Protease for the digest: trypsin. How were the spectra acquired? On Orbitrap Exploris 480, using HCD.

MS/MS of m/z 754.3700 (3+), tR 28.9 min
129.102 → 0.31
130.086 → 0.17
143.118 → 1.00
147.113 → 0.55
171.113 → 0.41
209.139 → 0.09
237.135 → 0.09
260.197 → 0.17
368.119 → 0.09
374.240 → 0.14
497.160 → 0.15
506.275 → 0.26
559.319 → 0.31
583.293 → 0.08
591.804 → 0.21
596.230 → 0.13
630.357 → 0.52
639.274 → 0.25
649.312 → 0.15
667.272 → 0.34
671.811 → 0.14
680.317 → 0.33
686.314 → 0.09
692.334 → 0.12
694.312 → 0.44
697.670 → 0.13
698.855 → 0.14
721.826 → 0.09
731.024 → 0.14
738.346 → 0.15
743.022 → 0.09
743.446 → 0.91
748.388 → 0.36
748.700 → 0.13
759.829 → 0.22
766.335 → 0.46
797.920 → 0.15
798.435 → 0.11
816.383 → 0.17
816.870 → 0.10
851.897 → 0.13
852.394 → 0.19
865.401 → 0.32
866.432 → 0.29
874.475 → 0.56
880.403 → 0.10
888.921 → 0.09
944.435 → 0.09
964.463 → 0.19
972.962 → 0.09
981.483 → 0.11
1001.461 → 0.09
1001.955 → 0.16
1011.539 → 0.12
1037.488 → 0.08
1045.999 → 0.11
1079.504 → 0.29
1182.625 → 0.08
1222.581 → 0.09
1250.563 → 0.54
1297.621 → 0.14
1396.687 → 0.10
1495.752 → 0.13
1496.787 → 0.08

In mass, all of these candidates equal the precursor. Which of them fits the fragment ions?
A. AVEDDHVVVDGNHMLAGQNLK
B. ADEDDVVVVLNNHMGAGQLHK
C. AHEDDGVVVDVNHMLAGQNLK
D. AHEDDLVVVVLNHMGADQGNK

AVEDDHVVVDGNHMLAGQNLK, labeled A. b and y ions that find a matching peak: 34 for A, 1 for B, 17 for C and 1 for D.

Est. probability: 99%
What each peak is: y1 147.113; y2 260.197; y3 374.240; y5 559.319; y6 630.357; y7 743.446; y8 874.475; y9 1011.539; y9²⁺ 506.275; y11 1182.625; y11²⁺ 591.804; y12 1297.621; y12²⁺ 649.312; y13 1396.687; y13²⁺ 698.855; y14 1495.752; y14²⁺ 748.388; y15²⁺ 797.920; y18²⁺ 981.483; y19²⁺ 1045.999; y19³⁺ 697.670; b2 171.113; b6 667.272; b7 766.335; b8 865.401; b9 964.463; b10 1079.504; b12 1250.563; b13²⁺ 694.312; b14²⁺ 759.829; b15²⁺ 816.383; b16²⁺ 851.897; b17²⁺ 880.403; b18²⁺ 944.435; b19²⁺ 1001.461; y1-H2O 129.102; y1-NH3 130.086; y11-NH3²⁺ 583.293; y18-NH3²⁺ 972.962; y19-NH3²⁺ 1037.488; a2 143.118; a6 639.274; a7 738.346; p-NH3³⁺ 748.700; int. HV-CO 209.139; int. HV 237.135; int. DDH 368.119; int. EDDH 497.160; b16²⁺+i 852.394; b19²⁺+i 1001.955